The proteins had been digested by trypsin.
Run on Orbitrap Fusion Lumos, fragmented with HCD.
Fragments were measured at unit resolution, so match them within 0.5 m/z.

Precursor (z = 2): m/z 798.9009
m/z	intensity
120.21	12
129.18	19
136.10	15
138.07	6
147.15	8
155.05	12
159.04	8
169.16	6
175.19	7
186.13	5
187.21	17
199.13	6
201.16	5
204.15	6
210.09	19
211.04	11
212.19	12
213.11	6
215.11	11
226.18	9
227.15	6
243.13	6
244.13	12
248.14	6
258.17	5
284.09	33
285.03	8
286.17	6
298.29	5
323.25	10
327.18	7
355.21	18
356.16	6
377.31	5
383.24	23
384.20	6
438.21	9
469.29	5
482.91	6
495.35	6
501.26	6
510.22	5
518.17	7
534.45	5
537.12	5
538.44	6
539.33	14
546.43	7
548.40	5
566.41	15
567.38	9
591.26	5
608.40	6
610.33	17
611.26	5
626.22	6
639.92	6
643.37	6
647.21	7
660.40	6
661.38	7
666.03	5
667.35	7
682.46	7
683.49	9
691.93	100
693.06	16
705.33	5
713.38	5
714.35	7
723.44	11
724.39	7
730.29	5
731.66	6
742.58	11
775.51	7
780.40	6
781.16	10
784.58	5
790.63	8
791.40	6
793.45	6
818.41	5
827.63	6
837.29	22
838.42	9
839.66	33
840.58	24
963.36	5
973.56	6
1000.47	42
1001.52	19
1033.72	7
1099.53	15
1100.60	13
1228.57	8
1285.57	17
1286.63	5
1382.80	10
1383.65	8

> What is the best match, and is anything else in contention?
LTPGEVYNLATCSTK [99%]

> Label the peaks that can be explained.
m/z 129.18: y1-H2O
m/z 136.10: Y immonium
m/z 147.15: y1
m/z 187.21: a2
m/z 215.11: b2
m/z 248.14: y2
m/z 284.09: a3
m/z 438.21: y4
m/z 539.33: y5
m/z 610.33: y6
m/z 611.26: y6 iso1
m/z 643.37: y12(2+)
m/z 691.93: y13(2+)
m/z 705.33: y7-H2O
m/z 723.44: y7
m/z 724.39: y7 iso1
m/z 742.58: y14(2+)
m/z 837.29: y8
m/z 838.42: y8 iso1
m/z 1000.47: y9
m/z 1001.52: y9 iso1
m/z 1099.53: y10
m/z 1100.60: y10 iso1
m/z 1228.57: y11
m/z 1285.57: y12
m/z 1286.63: y12 iso1
m/z 1382.80: y13
m/z 1383.65: y13 iso1

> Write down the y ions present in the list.
y1, y2, y4, y5, y6, y7, y8, y9, y10, y11, y12, y13 and y14.

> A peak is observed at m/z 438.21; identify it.
m/z 438.21, ion y4, the last 4 residues (CSTK), charge 1+.